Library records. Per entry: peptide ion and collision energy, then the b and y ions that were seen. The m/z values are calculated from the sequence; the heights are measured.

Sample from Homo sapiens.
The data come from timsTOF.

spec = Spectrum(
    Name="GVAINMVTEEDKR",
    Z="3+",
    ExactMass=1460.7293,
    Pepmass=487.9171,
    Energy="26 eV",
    peak_list=[(653.3270, 100, "y11++"), (617.8085, 54, "y10++"), (561.2664, 47, "y9++"), (876.4421, 35, "y7"), (389.1905, 23, "y6++"), (1121.5255, 21, "y9"), (777.3737, 20, "y6"), (504.2449, 19, "y8++"), (455.2613, 17, "b5"), (547.2834, 16, "y4"), (438.7247, 15, "y7++"), (644.3161, 15, "b12++"), (676.3260, 14, "y5"), (418.2408, 14, "y3"), (303.2139, 9, "y2"), (685.3702, 7, "b7"), (586.3018, 6, "b6"), (1007.4826, 6, "y8"), (228.1343, 5, "b3")]
)

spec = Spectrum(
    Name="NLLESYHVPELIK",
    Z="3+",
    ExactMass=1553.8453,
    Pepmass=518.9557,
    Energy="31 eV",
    peak_list=[(599.3763, 100, "y5"), (835.5036, 66, "y7"), (698.4447, 62, "y6"), (664.3665, 57, "y11++"), (720.9085, 45, "y12++"), (607.8244, 42, "y10++"), (499.7871, 42, "y8++"), (543.3031, 41, "y9++"), (373.2809, 32, "y3"), (502.3235, 31, "y4"), (260.1969, 27, "y2"), (418.2554, 27, "y7++"), (470.2609, 27, "b4"), (1085.5990, 23, "y9"), (1214.6416, 23, "y10"), (998.5670, 22, "y8"), (956.4836, 21, "b8")]
)

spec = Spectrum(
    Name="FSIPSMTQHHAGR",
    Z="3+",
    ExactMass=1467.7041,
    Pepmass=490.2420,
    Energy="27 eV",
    peak_list=[(577.2953, 100, "y5"), (561.2671, 98, "y10++"), (403.7044, 96, "y7++"), (469.2247, 76, "y8++"), (440.2365, 75, "y4"), (705.3539, 75, "y6"), (661.3251, 73, "y12++"), (353.1806, 72, "y6++"), (512.7407, 67, "y9++"), (806.4016, 58, "y7"), (1024.4741, 52, "y9"), (617.8091, 28, "y11++"), (937.4421, 28, "y8"), (1121.5269, 25, "y10")]
)

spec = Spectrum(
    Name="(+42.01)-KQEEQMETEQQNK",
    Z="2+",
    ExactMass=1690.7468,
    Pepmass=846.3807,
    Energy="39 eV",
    peak_list=[(389.2143, 100, "y3"), (299.1714, 77, "b2"), (428.2140, 53, "b3"), (646.3155, 50, "y5"), (685.3151, 49, "b5"), (876.4058, 38, "y7")]
)

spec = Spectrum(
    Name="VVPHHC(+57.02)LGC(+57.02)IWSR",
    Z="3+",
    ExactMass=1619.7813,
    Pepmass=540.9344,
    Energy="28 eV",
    peak_list=[(711.8295, 100, "y11++"), (594.7737, 66, "y9++"), (663.3032, 60, "y10++"), (448.2303, 48, "y3"), (778.3665, 43, "y6"), (1188.5400, 41, "y9"), (1051.4812, 38, "y8"), (721.3450, 25, "y5"), (587.2864, 21, "b10++"), (891.4506, 14, "y7")]
)

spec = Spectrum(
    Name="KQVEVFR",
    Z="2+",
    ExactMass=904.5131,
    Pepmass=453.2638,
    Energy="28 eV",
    peak_list=[(649.3668, 100, "y5"), (777.4254, 61, "y6"), (421.2558, 31, "y3"), (322.1874, 16, "y2"), (550.2984, 15, "y4"), (356.2292, 7, "b3"), (731.4086, 5, "b6"), (257.1608, 5, "b2"), (584.3402, 5, "b5"), (485.2718, 2, "b4")]
)

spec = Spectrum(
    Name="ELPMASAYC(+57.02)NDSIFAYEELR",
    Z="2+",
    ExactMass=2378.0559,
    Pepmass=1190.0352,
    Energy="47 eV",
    peak_list=[(927.4570, 100, "y7"), (546.2882, 57, "y4"), (629.2963, 53, "b6"), (542.2643, 52, "b5"), (700.3334, 52, "b7"), (340.1867, 46, "b3"), (863.3968, 44, "b8"), (1356.6431, 42, "y11"), (1339.5293, 41, "b12"), (1127.5731, 36, "y9"), (1670.7189, 36, "b15"), (780.3887, 35, "y6"), (1137.4703, 33, "b10"), (1516.6737, 32, "y12"), (709.3515, 30, "y5"), (1023.4274, 30, "b9"), (1599.6818, 29, "b14"), (288.2030, 27, "y2"), (1452.6134, 27, "b13"), (471.2272, 25, "b4")]
)